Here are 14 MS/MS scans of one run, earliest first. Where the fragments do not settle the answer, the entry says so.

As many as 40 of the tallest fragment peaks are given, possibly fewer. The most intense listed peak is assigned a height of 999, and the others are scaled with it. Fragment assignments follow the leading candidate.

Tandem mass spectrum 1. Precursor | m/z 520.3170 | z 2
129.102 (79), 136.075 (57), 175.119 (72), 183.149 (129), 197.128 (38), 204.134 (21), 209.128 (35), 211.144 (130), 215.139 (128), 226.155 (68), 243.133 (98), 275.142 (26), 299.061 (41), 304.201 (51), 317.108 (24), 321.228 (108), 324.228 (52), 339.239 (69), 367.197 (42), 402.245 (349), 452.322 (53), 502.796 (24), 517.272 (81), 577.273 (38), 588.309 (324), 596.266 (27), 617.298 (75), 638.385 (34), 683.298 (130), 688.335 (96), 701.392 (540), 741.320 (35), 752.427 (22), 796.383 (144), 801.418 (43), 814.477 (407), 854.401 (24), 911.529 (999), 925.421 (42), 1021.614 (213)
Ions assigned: y1 at 175.119, internal PL-CO at 183.149, b2-NH3 at 209.128, internal PL at 211.144, b2 at 226.155, b3-H2O at 321.228, internal PLI at 324.228, b3 at 339.239, y4 at 402.245, b4 at 452.322, y5 at 517.272, y6 at 588.309, b6 at 638.385, y7 at 701.392, b8 at 752.427, y8 at 814.477, y9 at 911.529
Likeliest peptide: KPLIADGGIR (99%)
Calculated monoisotopic mass: 1038.6186 Da
Error: +0.8 ppm
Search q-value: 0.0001

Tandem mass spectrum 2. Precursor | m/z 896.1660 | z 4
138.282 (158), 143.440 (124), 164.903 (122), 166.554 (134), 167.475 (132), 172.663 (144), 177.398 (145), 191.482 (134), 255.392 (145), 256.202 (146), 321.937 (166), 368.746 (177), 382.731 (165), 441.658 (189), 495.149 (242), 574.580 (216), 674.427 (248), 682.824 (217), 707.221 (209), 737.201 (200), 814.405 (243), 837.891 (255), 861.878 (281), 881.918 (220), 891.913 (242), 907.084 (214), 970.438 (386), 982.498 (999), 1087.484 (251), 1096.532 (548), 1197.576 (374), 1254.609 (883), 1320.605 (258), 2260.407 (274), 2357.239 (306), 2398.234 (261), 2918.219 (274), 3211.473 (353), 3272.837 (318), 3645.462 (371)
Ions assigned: b15+++ at 574.580, y8 at 814.405, parent-NH3++++ at 891.913, y10 at 982.498, b20-NH3++ at 1087.484, y11 at 1096.532, y12 at 1197.576, y13 at 1254.609
Likeliest peptide: AYHENNGEGHRDEVIVPDSAHGTNPASASFAGFK (60%)

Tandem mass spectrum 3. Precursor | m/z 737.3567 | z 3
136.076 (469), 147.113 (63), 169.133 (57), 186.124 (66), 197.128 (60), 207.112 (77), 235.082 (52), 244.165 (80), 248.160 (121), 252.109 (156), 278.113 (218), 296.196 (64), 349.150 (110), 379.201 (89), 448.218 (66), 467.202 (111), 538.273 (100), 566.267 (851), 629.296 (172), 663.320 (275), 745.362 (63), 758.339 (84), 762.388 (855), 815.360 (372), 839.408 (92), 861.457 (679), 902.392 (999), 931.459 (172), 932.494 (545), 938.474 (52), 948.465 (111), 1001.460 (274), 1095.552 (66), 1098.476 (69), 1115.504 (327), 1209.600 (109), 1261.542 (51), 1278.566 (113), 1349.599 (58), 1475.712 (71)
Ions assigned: imm(Y) at 136.076, y1 at 147.113, internal VP-CO at 169.133, internal VP at 197.128, b2-NH3 at 235.082, y2 at 248.160, b2 at 252.109, internal YN at 278.113, internal VPV at 296.196, internal AYN at 349.150, y3 at 379.201, y4-H2O at 448.218, b4 at 467.202, a5 at 538.273, b5 at 566.267, y5 at 629.296, b6 at 663.320, b7-NH3 at 745.362, y6 at 758.339, b7 at 762.388, y7 at 815.360, b8 at 861.457, y8 at 902.392, b9 at 932.494, y9 at 1001.460, b10 at 1095.552, y10-NH3 at 1098.476, y10 at 1115.504, b11 at 1209.600, y11-NH3 at 1261.542, y11 at 1278.566, y12 at 1349.599
Likeliest peptide: NHTNVPVVAYNVSGEYSMTK (99%)
Calculated monoisotopic mass: 2209.0474 Da
Error: +0.4 ppm
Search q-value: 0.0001

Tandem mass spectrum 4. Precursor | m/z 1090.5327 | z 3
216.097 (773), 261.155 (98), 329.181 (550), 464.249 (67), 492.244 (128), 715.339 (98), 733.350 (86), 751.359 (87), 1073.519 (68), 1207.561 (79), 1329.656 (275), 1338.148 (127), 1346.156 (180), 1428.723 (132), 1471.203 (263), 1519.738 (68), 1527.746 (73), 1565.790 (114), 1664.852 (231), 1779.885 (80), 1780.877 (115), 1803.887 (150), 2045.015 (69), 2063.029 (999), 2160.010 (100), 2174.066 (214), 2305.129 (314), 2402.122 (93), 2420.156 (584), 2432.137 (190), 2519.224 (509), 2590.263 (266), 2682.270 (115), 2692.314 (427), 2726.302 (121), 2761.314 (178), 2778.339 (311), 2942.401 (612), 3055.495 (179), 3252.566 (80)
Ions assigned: b2 at 216.097, y2 at 261.155, b3 at 329.181, a4 at 464.249, b4 at 492.244, b7-H2O at 733.350, b7 at 751.359, b11 at 1207.561, y12 at 1329.656, y25++ at 1346.156, y13 at 1428.723, y27++ at 1471.203, y28++ at 1527.746, y14 at 1565.790, y15 at 1664.852, y16 at 1779.885, y16 M+1 at 1780.877, y19-H2O at 2045.015, y19 at 2063.029, y20-NH3 at 2174.066, y21 at 2305.129, y22 at 2420.156, y23 at 2519.224, y24 at 2590.263, y26-NH3 at 2761.314, y26 at 2778.339
Likeliest peptide: SQIYSTAVDNQPSVDVHVLQGERPMAADNK (99%)
Calculated monoisotopic mass: 3268.5783 Da
Error: -0.6 ppm
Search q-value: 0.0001

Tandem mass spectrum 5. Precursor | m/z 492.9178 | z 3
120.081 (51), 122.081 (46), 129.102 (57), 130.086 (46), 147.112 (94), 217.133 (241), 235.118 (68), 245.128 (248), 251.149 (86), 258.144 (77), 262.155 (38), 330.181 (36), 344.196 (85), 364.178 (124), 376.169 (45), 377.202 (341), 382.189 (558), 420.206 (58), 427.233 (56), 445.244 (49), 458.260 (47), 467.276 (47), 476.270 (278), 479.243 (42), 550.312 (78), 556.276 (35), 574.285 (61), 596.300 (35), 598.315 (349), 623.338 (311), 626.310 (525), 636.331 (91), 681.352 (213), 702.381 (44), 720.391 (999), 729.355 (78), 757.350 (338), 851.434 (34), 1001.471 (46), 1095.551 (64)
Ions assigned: imm(F) at 120.081, y1-H2O at 129.102, y1-NH3 at 130.086, y1 at 147.112, internal HP at 235.118, b2 at 245.128, internal LH at 251.149, y2-H2O at 258.144, internal PFV at 344.196, b3-H2O at 364.178, internal PFM at 376.169, y3 at 377.202, b3 at 382.189, internal PFVT at 445.244, y4-H2O at 458.260, y4 at 476.270, b4 at 479.243, internal PFVTE at 574.285, a5 at 598.315, y5 at 623.338, b5 at 626.310, y6-H2O at 702.381, y6 at 720.391, a6 at 729.355, b6 at 757.350, y7 at 851.434, b8 at 1001.471, y9 at 1095.551
Likeliest peptide: MLHPFMPFVTEK (99%)
Calculated monoisotopic mass: 1475.7305 Da
Error: +0.7 ppm
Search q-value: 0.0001

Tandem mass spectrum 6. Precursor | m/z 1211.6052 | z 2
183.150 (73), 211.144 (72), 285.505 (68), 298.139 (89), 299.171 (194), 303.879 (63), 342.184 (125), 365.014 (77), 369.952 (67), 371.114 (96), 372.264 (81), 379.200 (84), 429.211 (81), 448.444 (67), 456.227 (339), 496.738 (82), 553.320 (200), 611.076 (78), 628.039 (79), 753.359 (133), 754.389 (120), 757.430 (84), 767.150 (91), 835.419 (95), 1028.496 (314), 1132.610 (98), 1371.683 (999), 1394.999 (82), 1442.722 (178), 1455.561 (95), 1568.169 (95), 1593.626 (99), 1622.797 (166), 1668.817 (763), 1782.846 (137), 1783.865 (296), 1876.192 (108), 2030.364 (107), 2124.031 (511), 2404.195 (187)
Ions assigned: internal PL-CO at 183.150, internal PL at 211.144, internal PEA at 298.139, b3 at 299.171, internal PLM at 342.184, b4-NH3 at 379.200, internal PLMN at 456.227, y5 at 553.320, b7 at 754.389, y10 at 1028.496, y13 at 1371.683, y14 at 1442.722, y16 at 1668.817, y17 at 1782.846, y20 at 2124.031
Likeliest peptide: QAVPLMNPEAPFVGTGMEHVAAR (90%)
Calculated monoisotopic mass: 2421.1933 Da
Error: +1.0 ppm
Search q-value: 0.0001

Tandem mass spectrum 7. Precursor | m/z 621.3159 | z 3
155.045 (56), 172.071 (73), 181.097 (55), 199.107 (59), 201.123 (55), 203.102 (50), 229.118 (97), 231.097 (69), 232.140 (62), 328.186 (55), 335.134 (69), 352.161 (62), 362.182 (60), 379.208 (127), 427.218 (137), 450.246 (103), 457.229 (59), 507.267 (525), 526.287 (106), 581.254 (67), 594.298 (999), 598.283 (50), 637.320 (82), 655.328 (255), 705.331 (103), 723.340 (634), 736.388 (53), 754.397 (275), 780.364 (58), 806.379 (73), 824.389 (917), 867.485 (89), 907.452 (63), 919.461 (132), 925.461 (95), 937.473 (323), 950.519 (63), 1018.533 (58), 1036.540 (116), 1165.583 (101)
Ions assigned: b2-NH3 at 155.045, b2 at 172.071, internal PT-H2O at 181.097, internal PT at 199.107, internal TV at 201.123, internal TE-CO at 203.102, internal VE at 229.118, internal TE at 231.097, y2 at 232.140, internal VEV at 328.186, b4-H2O at 352.161, y3-NH3 at 362.182, y3 at 379.208, internal PTVE at 427.218, y4 at 450.246, internal VEVE at 457.229, y5 at 507.267, internal PTVEV at 526.287, b6-NH3 at 581.254, y6 at 594.298, b6 at 598.283, internal PTVEVE at 655.328, y7-H2O at 705.331, y7 at 723.340, y8-H2O at 806.379, y8 at 824.389, b9-H2O at 907.452, y9-H2O at 919.461, b9 at 925.461, y9 at 937.473, y10-H2O at 1018.533, y10 at 1036.540, y11 at 1165.583
Likeliest peptide: GNPTVEVEVLTESGAFGR (99%)
Calculated monoisotopic mass: 1860.9218 Da
Error: +2.2 ppm
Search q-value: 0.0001

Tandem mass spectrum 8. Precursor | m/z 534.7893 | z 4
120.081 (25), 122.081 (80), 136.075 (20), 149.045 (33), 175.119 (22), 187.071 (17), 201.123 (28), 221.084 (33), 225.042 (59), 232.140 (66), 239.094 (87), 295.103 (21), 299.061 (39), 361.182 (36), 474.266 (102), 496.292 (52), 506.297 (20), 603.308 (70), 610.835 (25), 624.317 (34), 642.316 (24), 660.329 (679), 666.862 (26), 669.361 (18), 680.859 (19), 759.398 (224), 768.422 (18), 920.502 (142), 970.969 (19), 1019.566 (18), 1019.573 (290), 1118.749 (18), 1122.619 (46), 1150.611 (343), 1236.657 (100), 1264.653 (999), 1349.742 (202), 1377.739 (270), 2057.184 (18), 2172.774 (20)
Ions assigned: y1 at 175.119, internal GE at 187.071, y2 at 232.140, y3 at 361.182, y4 at 474.266, y5 at 603.308, b11-NH3++ at 624.317, y6-H2O at 642.316, y6 at 660.329, b12-NH3++ at 680.859, y7 at 759.398, b8 at 920.502, b9 at 1019.573, a10 at 1122.619, b10 at 1150.611, a11 at 1236.657, b11 at 1264.653, a12 at 1349.742, b12 at 1377.739
Likeliest peptide: RPRPNVAEVMNIVGEIEGR (99%)
Calculated monoisotopic mass: 2135.1270 Da
Error: +0.5 ppm
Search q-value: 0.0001

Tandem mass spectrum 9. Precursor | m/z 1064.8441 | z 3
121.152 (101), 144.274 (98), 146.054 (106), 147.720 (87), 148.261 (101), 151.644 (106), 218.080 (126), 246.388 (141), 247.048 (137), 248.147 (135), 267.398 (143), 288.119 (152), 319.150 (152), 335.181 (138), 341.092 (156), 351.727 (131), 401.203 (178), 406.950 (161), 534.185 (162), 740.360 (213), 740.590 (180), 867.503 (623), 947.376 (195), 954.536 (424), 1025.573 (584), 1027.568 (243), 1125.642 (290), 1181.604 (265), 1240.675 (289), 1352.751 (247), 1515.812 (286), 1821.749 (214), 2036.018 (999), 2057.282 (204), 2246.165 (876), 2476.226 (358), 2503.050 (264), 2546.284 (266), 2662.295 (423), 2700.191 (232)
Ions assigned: internal SEA at 288.119, b4 at 401.203, y8 at 867.503, b9 at 947.376, y9 at 954.536, y10 at 1025.573, y13 at 1352.751, y14 at 1515.812, y18 at 2036.018, y20 at 2246.165
Likeliest peptide: ISEAMDANDPIPEMYYLDVASPGAERPIK (90%)
Calculated monoisotopic mass: 3191.5155 Da
Error: -1.6 ppm
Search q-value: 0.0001

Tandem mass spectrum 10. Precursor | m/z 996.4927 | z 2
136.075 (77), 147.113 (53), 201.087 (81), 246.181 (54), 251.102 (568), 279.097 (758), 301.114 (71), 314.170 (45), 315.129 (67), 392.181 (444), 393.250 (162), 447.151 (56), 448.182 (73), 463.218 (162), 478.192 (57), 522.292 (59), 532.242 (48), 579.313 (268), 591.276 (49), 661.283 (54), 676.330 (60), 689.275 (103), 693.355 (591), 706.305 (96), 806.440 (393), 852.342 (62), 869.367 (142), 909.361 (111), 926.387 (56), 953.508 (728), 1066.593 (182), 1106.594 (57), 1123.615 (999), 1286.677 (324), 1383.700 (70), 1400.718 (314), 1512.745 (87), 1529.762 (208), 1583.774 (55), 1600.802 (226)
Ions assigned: imm(Y) at 136.075, y1 at 147.113, internal AE at 201.087, y2 at 246.181, a2 at 251.102, b2 at 279.097, internal NGE at 301.114, internal IAE at 314.170, internal AEN at 315.129, b3 at 392.181, y3 at 393.250, internal NGEF at 448.182, b4 at 463.218, internal AENY at 478.192, y4 at 522.292, y5 at 579.313, y6-NH3 at 676.330, b6-NH3 at 689.275, y6 at 693.355, b6 at 706.305, y7 at 806.440, b7-NH3 at 852.342, b7 at 869.367, b8-NH3 at 909.361, b8 at 926.387, y8 at 953.508, y9 at 1066.593, y10-NH3 at 1106.594, y10 at 1123.615, y11 at 1286.677, y12-NH3 at 1383.700, y12 at 1400.718, y13-NH3 at 1512.745, y13 at 1529.762, y14-NH3 at 1583.774, y14 at 1600.802
Likeliest peptide: DYIAENYGLFINGEFVK (99%)
Calculated monoisotopic mass: 1990.9676 Da
Error: +1.6 ppm
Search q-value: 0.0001

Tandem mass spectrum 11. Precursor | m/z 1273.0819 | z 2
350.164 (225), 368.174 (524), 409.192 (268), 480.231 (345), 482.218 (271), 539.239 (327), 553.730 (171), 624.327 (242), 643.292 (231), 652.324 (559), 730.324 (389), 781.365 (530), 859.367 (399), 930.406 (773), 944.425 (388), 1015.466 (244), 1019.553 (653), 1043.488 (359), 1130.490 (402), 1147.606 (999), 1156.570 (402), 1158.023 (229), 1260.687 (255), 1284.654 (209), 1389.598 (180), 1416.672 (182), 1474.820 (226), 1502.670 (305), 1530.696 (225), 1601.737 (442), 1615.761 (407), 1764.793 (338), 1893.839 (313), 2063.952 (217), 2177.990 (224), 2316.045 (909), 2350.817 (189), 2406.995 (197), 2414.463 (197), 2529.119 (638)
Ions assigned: b3-H2O at 350.164, b3 at 368.174, y3 at 409.192, y4 at 480.231, b4 at 482.218, b5 at 539.239, a6 at 624.327, y5 at 643.292, b6 at 652.324, y6 at 730.324, b7 at 781.365, y7 at 859.367, y8 at 930.406, b8 at 944.425, b9 at 1015.466, y9 at 1043.488, b10 at 1130.490, y10 at 1156.570, y20++ at 1158.023, b12 at 1389.598, b13 at 1502.670, y13 at 1530.696, y14 at 1601.737, b14 at 1615.761, y15 at 1764.793, y16 at 1893.839, y18 at 2063.952, y19 at 2177.990
Likeliest peptide: MVHNGIEYADMQLIAESYAMMK (99%)
Calculated monoisotopic mass: 2544.1521 Da
Error: -1.1 ppm
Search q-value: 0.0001

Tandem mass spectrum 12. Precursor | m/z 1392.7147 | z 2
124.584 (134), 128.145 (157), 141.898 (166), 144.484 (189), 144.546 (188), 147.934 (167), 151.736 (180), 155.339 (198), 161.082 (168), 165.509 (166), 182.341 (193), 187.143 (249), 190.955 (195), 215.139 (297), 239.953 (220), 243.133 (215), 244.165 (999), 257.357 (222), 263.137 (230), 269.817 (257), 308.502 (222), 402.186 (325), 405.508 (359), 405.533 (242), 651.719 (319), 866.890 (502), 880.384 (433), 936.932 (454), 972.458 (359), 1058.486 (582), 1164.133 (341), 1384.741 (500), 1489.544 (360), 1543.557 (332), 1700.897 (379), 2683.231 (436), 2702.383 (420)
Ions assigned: a2 at 187.143, b2 at 215.139, y2 at 244.165, b14++ at 880.384, b15++ at 936.932, b8 at 972.458
Likeliest peptide: TLMFNIHDLEWDDELLELLTVPK (90%)
Calculated monoisotopic mass: 2783.4092 Da
Error: +2.0 ppm
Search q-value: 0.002

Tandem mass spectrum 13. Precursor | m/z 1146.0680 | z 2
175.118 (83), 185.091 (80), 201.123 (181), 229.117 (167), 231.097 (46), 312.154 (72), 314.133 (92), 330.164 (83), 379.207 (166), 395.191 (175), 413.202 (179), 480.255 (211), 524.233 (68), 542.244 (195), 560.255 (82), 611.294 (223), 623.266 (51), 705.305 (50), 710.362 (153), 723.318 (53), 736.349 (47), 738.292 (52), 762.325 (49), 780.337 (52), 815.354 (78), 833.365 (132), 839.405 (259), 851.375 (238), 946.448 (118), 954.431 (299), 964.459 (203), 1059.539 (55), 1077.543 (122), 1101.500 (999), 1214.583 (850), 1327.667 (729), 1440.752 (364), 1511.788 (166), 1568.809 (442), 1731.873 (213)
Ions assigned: y1 at 175.118, a2 at 201.123, b2 at 229.117, internal TE at 231.097, b3-H2O at 312.154, b3 at 330.164, y3 at 379.207, b4-H2O at 413.202, y4 at 480.255, b5-H2O at 542.244, b5 at 560.255, y5 at 611.294, b6-H2O at 705.305, y6 at 710.362, b6 at 723.318, b7-H2O at 762.325, b7 at 780.337, b8-H2O at 833.365, y7 at 839.405, b8 at 851.375, b9-H2O at 946.448, y8 at 954.431, b9 at 964.459, b10-H2O at 1059.539, b10 at 1077.543, y9 at 1101.500, y10 at 1214.583, y11 at 1327.667, y12 at 1440.752, y13 at 1511.788, y14 at 1568.809, y15 at 1731.873
Likeliest peptide: DITTEYGALLIFDEVMTGFR (99%)
Calculated monoisotopic mass: 2290.1191 Da
Error: +1.0 ppm
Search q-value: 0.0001

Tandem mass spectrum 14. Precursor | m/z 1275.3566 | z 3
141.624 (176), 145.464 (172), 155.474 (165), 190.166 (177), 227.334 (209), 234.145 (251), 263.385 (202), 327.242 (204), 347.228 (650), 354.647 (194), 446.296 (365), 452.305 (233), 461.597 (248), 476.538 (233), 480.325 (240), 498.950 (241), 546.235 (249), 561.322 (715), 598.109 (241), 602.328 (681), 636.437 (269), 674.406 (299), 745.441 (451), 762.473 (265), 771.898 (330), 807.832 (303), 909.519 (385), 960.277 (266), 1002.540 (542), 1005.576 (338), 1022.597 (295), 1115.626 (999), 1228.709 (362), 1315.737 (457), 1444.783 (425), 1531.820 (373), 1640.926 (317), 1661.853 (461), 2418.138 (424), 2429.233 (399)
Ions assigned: y2 at 234.145, y3 at 347.228, y4 at 446.296, y5 at 561.322, b5 at 602.328, y6 at 674.406, y7 at 745.441, b8 at 909.519, y9 at 1002.540, b9-NH3 at 1005.576, b9 at 1022.597, y10 at 1115.626, y11 at 1228.709, y12 at 1315.737, y13 at 1444.783, y14 at 1531.820
Likeliest peptide: IFLNNPPILILDEATSALDLESESIIQEALDVLSK (90%)
Calculated monoisotopic mass: 3823.0394 Da
Error: +2.2 ppm
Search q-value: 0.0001

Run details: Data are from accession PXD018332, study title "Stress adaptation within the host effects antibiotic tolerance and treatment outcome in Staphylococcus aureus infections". The sample comes from Staphylococcus aureus. Sample conditions: extract: insoluble protein fraction, trypsin digest. enzyme=trypsin. The measurements were made on Q Exactive.